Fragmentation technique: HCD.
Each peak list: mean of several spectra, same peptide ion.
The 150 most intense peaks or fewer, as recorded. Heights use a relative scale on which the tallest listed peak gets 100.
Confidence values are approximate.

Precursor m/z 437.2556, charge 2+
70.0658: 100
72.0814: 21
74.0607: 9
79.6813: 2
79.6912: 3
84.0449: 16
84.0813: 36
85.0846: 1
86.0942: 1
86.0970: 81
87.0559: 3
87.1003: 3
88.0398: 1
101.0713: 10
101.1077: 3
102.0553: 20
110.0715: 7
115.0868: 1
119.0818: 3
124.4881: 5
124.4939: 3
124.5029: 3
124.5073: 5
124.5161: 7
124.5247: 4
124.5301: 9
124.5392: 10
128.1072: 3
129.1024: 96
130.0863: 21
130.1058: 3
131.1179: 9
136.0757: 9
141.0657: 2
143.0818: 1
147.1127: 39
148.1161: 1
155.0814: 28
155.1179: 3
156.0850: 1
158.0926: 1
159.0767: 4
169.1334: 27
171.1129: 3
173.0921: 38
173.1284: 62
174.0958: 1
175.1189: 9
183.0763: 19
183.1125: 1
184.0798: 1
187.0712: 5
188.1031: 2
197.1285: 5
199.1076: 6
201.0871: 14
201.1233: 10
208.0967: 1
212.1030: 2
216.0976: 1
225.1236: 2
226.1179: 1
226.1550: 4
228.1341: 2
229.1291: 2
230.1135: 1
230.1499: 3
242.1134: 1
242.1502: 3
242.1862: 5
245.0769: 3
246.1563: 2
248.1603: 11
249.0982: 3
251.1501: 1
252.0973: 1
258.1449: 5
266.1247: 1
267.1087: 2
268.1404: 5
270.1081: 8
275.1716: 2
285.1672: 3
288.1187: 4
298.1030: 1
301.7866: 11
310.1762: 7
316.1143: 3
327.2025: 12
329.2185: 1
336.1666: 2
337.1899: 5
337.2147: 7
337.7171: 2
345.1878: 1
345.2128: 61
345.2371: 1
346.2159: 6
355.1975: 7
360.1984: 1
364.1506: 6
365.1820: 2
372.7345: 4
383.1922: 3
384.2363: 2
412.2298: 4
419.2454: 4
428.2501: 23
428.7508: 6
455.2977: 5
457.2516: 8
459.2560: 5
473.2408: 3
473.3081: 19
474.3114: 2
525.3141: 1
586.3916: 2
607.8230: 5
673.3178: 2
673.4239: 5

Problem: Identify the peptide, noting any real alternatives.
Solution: EASLKPTK [99%]

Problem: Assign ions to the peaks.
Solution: 70.07 immonium P; 74.06 immonium T; 84.04 immonium E-H2O; 84.08 immonium K-NH3; 85.08 immonium K-NH3 isotope; 86.10 immonium L/I; 87.10 immonium L/I isotope; 101.11 immonium K; 102.06 a1+; 129.10 y1-H2O+; 130.09 y1-NH3+; 130.11 y1-H2O+ isotope; 141.07 AS-H2O internal; 147.11 y1+; 148.12 y1+ isotope; 159.08 AS internal; 171.11 PT-CO internal; 173.09 a2+; 173.13 SL-CO internal; 174.10 a2+ isotope; 183.08 b2-H2O+; 183.11 SL-H2O internal; 184.08 b2-H2O+ isotope; 199.11 PT internal; 201.09 b2+; 201.12 SL internal; 226.16 KP internal; 230.15 y2-H2O+; 242.19 LK internal; 248.16 y2+; 270.11 b3-H2O+; 288.12 b3+; 327.20 y3-H2O+; 329.22 SLK internal; 337.21 y6++; 337.72 y6++ isotope; 345.21 y3+; 346.22 y3+ isotope; 355.20 b7-H2O++; 372.73 y7++; 383.19 b4-H2O+; 428.25 precursor-H2O++; 428.75 precursor-H2O++ isotope; 455.30 y4-H2O+; 473.31 y4+; 474.31 y4+ isotope; 586.39 y5+; 673.42 y6+

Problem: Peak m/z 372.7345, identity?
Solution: The m/z 372.7345 peak is y7++, meaning the last 7 residues (ASLKPTK), charge 2+.

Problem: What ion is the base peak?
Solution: That peak, m/z 70.0658, is immonium P: the immonium ion of proline.